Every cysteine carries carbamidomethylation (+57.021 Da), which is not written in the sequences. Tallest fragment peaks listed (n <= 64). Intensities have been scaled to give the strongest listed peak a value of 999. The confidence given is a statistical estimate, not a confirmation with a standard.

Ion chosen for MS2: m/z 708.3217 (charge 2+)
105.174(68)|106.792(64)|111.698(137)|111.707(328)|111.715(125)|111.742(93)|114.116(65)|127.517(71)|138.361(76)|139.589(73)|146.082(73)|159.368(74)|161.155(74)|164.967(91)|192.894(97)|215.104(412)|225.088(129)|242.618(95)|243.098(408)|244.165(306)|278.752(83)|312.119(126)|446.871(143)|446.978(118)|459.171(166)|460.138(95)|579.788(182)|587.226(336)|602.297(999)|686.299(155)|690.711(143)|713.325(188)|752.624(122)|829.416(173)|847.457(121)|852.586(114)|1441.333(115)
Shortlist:
1) [Delta:H(2)C(2)]-ESSEQVQPTCPK	90%
Mods: an acetaldehyde adduct on the N-terminus; Theoretical neutral mass: 1414.6398 Da; Precursor mass error: -7.8 ppm; Intensity explained: 54%; Bond coverage: 6 of 11; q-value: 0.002; From protein: Tetraspanin-2 (Tspan2, Q922J6); Measured neutral mass: 1414.629 Da
Peak identities: y2 (244.17), y5 (602.30), y7 (829.42), b2 (243.10), b4 (459.17), b5 (587.23), b6 (686.30), y6-NH3 (713.33), b2-H2O (225.09), b3-H2O (312.12), a2 (215.10)

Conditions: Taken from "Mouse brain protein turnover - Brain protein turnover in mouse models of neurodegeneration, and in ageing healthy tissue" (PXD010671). Material from Mus musculus was analysed. The study combines metabolic labelling of live mice with heavy lysine (K6) and proteomic profiling to measure protein turnover and abundance in brain and spinal cord. Mouse models of neurodegeneration (TgCRND8, App NL-F knockin, SOD1-G93A) at presymptomatic and symptomatic ages are compared with age-matched wild-type mice, and ageing wild-type mice are also compared. Recorded for this sample: medium: heavy lysine (13C6-lysine) diet. Proteolysis: trypsin. Tandem mass spectra were obtained on Q Exactive by means of HCD fragmentation.